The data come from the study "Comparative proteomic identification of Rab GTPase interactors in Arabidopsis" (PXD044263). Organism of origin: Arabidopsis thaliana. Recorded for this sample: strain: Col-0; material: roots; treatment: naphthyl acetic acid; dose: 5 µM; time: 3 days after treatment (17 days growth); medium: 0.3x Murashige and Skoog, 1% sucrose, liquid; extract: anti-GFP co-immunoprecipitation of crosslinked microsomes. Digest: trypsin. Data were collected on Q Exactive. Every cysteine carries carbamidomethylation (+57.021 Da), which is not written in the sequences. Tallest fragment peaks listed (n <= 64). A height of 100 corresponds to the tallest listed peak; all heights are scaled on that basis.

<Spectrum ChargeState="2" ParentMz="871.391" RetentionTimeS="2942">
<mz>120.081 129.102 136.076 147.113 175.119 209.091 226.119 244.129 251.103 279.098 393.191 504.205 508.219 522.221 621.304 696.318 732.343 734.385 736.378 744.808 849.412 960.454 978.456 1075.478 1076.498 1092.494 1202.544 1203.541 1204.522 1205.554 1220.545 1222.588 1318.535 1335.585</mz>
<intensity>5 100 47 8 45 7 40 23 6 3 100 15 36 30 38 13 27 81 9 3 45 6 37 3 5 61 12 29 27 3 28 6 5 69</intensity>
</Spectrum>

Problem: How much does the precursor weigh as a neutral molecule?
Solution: Applying (m/z − 1.00728) × 2 yields 1740.767 Da.

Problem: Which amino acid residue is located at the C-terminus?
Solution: The residue is arginine (R).

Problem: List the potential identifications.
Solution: YDKDQNEDLLDSMR
Confidence in the match: confident

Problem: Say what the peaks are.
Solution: y1 (175.12), y3 (393.19), y4 (508.22), y5 (621.30), y6 (734.39), y7 (849.41), y8 (978.46), y9 (1092.49), y10 (1220.55), y11 (1335.59), y12(2+) (732.34), b2 (279.10), b4 (522.22), y8-H2O (960.45), y9-NH3 (1075.48), y10-H2O (1202.54), y10-NH3 (1203.54), b4-H2O (504.21), a2 (251.10), internal DK (244.13), Y immonium (136.08)

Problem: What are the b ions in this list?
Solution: b2 and b4.

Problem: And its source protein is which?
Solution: Spatacsin carboxy-terminus protein (At4g39420, F4JW20), residues 2965 to 2978 (other genes whose proteins hold it: 4).